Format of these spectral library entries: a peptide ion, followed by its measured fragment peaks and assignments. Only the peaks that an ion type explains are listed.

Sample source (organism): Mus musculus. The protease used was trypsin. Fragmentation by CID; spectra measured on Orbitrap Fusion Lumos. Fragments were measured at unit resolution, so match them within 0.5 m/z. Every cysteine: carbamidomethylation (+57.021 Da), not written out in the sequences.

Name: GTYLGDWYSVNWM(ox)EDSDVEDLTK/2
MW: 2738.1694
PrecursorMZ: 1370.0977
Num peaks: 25
605.33 11 y5
775.31 9 b7-H2O
906.48 13 y8
938.31 21 b8-H2O
939.43 15 b8-H2O 13C
956.40 14 b8
1021.47 9 y9
1124.45 27 b10-H2O or y18^2+
1142.48 11 b10
1143.45 9 b10 13C
1150.55 17 y10
1209.78 11 y20^2+
1297.57 33 y11
1298.55 14 y11 13C
1332.62 10 y22-H2O^2+
1483.64 25 y12
1484.53 22 y12 13C
1597.64 100 y13
1598.63 98 y13 13C
1696.74 26 y14
1697.77 20 y14 13C
1783.75 70 y15
1784.73 66 y15 13C
1946.72 26 y16
1947.68 24 y16 13C
Estimated confidence: 99%